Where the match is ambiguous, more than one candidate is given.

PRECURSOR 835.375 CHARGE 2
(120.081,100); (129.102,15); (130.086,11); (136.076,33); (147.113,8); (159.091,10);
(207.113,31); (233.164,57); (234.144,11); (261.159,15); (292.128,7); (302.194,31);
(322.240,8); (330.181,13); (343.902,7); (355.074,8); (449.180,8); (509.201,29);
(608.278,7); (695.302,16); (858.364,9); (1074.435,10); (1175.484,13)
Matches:
#1 FLSFTDTYSVC[Carbamidomethyl]DSK - 99%
Mods: carbamidomethylation on C11
Elemental formula: C74H108N16O26S
Explained intensity: 74%
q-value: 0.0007
Source protein: Uncharacterized protein (PTTT1_LOCUS14754, A0A8J9S2J6)
Species: Phaeodactylum tricornutum
Neutral mass: 1668.735 Da
Stretches of unproven order: F1-L2, S3-F4, D6-T7, S9-V10, C11-D12
Peak annotations:
120.081 F immonium
129.102 y1-18
130.086 y1-17
136.076 Y immonium
147.113 y1
233.164 a2
234.144 y2
261.159 b2
330.181 b3-18
509.201 y4
695.302 y6
858.364 y7
1074.435 y9
1175.484 y10

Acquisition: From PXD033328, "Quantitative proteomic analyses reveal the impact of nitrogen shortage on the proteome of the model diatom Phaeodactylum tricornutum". Source species: Phaeodactylum tricornutum. 20 µg protein stacked in NuPAGE gel, in-gel trypsin digestion, tip-based strong cation exchange into 4 fractions, C18 desalting; nanoLC (Reprosil C18, 140 min gradient) on Q Exactive HF, data-dependent MS/MS. Sample conditions: strain: Pt1 CCMP2561; material: cells; time: 7 days. The protease used was trypsin. Instrument: Q Exactive HF; fragmentation: HCD.